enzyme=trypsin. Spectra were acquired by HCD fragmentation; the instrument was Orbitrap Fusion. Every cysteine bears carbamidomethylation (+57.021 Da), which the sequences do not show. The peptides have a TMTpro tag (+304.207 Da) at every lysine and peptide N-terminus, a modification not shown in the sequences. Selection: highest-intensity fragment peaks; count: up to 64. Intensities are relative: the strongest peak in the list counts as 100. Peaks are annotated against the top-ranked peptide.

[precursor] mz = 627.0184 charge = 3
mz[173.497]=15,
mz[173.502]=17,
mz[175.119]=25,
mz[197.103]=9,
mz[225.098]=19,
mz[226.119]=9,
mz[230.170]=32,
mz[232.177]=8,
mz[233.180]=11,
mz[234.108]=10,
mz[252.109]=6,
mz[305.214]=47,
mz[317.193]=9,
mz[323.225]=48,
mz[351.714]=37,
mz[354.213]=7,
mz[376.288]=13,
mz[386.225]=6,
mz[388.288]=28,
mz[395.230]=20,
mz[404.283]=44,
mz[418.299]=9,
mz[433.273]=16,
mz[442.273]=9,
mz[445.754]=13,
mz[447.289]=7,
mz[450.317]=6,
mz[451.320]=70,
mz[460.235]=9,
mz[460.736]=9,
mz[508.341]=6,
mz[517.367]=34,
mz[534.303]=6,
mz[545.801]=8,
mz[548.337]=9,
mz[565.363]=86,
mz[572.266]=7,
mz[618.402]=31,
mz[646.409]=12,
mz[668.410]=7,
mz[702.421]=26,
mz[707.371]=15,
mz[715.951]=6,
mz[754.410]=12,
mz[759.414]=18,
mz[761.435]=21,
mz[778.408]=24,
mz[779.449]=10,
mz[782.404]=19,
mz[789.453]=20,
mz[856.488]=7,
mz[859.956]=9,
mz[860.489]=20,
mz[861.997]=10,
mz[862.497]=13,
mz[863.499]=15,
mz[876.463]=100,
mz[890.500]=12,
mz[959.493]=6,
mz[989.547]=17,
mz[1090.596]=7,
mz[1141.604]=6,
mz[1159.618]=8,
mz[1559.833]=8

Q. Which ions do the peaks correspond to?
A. 197.10 is int. SH-28, 225.10 is int. SH, 252.11 is int. HN, 305.21 is intact tag, 351.71 is y3^2+, 376.29 is a1, 386.23 is y4-18^2+, 395.23 is y4^2+, 404.28 is b1, 445.75 is y5^2+, 451.32 is y1, 517.37 is b2, 548.34 is y2-17, 565.36 is y2, 646.41 is b3, 702.42 is y3, 761.44 is b4, 789.45 is y4, 876.46 is b5, 890.50 is y5, 989.55 is b6, 1090.60 is b7, 1159.62 is b8-18

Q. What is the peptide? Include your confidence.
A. VLEDDITSHNK
Match probability: 0.99

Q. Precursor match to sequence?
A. The deviation from the calculated m/z of 627.0187 is -0.5 ppm.